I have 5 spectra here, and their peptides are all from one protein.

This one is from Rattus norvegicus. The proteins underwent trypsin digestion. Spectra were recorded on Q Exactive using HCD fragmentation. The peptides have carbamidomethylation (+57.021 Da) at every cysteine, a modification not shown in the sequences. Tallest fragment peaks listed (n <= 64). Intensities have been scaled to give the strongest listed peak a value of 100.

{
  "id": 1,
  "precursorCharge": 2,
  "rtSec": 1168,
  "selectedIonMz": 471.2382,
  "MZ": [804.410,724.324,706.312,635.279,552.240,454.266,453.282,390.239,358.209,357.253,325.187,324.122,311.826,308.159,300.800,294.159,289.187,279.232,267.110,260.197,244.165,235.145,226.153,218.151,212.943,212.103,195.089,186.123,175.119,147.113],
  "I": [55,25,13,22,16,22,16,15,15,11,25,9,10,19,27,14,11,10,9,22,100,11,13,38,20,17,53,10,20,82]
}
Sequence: HGVEETAAK, 0.99
Fragment ions:
147.11 y1
804.41 y8
195.09 b2
218.15 y2
724.32 b7
635.28 b6-H2O
212.10 b4^2
552.24 b5
390.24 y4
294.16 b3
706.31 b7-H2O
289.19 y3

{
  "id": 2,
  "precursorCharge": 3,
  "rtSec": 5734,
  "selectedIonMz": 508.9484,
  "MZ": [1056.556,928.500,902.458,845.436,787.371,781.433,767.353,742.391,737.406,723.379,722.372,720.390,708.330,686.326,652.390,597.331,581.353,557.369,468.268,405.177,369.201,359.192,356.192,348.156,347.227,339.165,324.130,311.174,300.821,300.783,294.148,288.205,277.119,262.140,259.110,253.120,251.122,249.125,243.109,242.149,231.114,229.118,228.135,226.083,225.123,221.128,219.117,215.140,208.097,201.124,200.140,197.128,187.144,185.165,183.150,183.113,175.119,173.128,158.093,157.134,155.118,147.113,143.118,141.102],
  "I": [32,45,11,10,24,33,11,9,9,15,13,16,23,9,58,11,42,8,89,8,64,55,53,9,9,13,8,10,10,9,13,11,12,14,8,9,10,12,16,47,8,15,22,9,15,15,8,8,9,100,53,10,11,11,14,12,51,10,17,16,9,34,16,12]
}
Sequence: IQNIQFEAIVGHR, 0.99
Fragment ions:
468.27 y4
369.20 y3
652.39 y6
200.14 internal-NI-CO
356.19 b3
175.12 y1
242.15 b2
928.50 y8
581.35 y5
781.43 y7
1056.56 y9
228.14 internal-NI
158.09 y1-NH3
243.11 internal-QN
225.12 b2-NH3
339.17 b3-NH3
277.12 internal-FE
249.13 internal-FE-CO
597.33 b5
348.16 internal-FEA
259.11 internal-FE-H2O
405.18 internal-QFE
Likely co-fragmented peptide: EGHEVVGVFTIPDK/3 at m/z 509.60, with y1 147.11, y2 262.14, b3 324.13, y3 359.19, b7 708.33, y6 720.39

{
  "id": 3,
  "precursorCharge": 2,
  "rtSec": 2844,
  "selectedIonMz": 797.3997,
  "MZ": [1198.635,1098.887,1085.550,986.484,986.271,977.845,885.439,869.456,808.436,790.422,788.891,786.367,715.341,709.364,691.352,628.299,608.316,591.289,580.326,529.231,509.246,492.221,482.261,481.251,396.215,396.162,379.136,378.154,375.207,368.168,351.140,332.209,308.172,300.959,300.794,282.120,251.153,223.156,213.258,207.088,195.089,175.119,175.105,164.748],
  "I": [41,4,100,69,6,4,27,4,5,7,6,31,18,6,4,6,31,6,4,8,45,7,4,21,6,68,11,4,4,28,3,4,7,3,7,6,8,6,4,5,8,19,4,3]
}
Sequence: NSGHIVTVASVCGHR, 0.99
Fragment ions:
1085.55 y10
986.48 y9
396.16 b4
509.25 b5
1198.64 y11
786.37 y7
608.32 b6
368.17 a4
885.44 y8
481.25 a5
175.12 y1
379.14 b4-NH3
529.23 y4
195.09 internal-GH
251.15 internal-HI
492.22 b5-NH3
790.42 b8-H2O
308.17 internal-GHI
282.12 internal-SGH
223.16 internal-HI-CO
628.30 y5
591.29 b6-NH3
709.36 b7
788.89 p-NH3^2
808.44 b8
691.35 b7-H2O
378.15 b4-H2O

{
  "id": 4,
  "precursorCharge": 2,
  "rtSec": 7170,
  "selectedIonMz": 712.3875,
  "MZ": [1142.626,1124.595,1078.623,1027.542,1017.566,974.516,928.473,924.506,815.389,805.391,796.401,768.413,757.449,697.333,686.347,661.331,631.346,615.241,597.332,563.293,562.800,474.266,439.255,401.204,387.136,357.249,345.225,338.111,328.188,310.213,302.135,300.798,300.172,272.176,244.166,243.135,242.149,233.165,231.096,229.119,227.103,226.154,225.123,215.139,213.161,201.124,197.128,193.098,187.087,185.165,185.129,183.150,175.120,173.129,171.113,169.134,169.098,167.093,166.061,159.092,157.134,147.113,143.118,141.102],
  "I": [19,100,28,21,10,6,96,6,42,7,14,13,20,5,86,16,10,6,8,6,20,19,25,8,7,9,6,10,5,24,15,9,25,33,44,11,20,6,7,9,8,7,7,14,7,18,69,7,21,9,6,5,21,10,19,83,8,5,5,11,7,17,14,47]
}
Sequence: LWPVLEPDEVAR, 0.90
Fragment ions:
1124.60 y10
928.47 y8
686.35 y6
815.39 y7
272.18 a2
439.26 internal-PVLE
300.17 b2
310.21 internal-PVL
1027.54 y9
175.12 y1
562.80 y10^2
474.27 y4
159.09 immonium W
345.23 y3

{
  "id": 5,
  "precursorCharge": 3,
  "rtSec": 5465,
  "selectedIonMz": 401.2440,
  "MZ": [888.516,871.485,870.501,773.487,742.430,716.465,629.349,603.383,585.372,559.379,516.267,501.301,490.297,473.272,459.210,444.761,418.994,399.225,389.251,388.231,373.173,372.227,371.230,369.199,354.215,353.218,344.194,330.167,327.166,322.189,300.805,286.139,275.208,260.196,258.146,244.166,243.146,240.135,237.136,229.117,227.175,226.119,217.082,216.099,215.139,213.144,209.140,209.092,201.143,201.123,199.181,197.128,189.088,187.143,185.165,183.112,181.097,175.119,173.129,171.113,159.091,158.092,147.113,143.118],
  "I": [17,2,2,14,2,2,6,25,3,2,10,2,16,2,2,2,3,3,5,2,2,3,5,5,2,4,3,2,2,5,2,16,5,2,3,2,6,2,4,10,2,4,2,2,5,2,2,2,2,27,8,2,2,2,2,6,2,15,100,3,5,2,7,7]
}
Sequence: SLIDGILTNKK, 0.99
Fragment ions:
173.13 a2
201.12 b2
603.38 y5
888.52 y8
286.14 internal-IDG
490.30 y4
773.49 y7
229.12 internal-ID
199.18 internal-LI-CO
147.11 y1
143.12 internal-GI-CO
183.11 b2-H2O
243.15 internal-NK
389.25 y3
215.14 internal-LT
275.21 y2
585.37 y5-H2O
344.19 internal-TNK
372.23 y3-NH3
399.23 internal-LIDG
171.11 internal-GI
227.18 internal-LI
444.76 y8^2
473.27 y4-NH3
216.10 internal-TN
716.47 y6
187.14 internal-LT-CO
870.50 y8-H2O
501.30 y9^2
197.13 internal-LT-H2O
871.49 y8-NH3

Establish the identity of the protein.
17-beta-hydroxysteroid dehydrogenase 13 (Hsd17b13, Q5M875).

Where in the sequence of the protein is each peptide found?
HGVEETAAK (71-79), NSGHIVTVASVCGHR (163-177), LWPVLEPDEVAR (233-244), SLIDGILTNKK (245-255), IQNIQFEAIVGHR (284-296).

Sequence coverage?
Covered residues: 60/300 (20%).